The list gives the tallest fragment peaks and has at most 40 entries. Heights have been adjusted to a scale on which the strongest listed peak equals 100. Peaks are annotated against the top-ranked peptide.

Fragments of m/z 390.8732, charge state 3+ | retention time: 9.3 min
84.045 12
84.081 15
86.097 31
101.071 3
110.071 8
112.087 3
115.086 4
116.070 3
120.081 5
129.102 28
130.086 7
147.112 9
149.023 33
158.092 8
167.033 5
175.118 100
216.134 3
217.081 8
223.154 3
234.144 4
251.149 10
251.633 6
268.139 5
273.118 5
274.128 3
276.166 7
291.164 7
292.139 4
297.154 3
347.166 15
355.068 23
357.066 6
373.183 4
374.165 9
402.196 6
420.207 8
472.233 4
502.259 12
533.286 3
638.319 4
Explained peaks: 147.11 y_1 +K | 234.14 y_2 +S | 291.16 y_3 +G | 420.21 y_4 +E | 533.29 y_5 +I | 251.15 b_2 +IH | 638.32 b_6 | 129.10 y_1-H2O | 130.09 y_1-NH3 | 216.13 y_2-H2O | 402.20 y_4-H2O | 223.15 a_2 | 84.05 immonium E-H2O | 84.08 immonium K-NH3 | 86.10 immonium L/I | 101.07 immonium Q | 110.07 immonium H
Sequences that fit:
#1 IHTSQAIEGSK	very strong
Chemical formula: C49H83N15O18
Monoisotopic mass: 1169.6041 Da
Precursor error: -5.4 ppm
Cleavages seen: 6 of 10
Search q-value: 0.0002
From protein: Small metal-binding protein (NITMOv2_0135, A0A0K2G6L8)
Taxon: Nitrospira moscoviensis
Neutral mass: 1169.598 Da

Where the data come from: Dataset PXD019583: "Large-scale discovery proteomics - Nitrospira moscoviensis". Sample origin: Nitrospira moscoviensis. Conditions of this sample: run type: fraction series; strain: M-1; genome: NZ_CP011801.1; material: cells; medium: NOB mineral salts medium with nitrite; setting: membrane bioreactor, steady state; extract: soluble protein fraction, high pH reversed-phase fractionated; fraction: high pH fraction 2. Proteins were cut into peptides with trypsin. MS used: Q Exactive.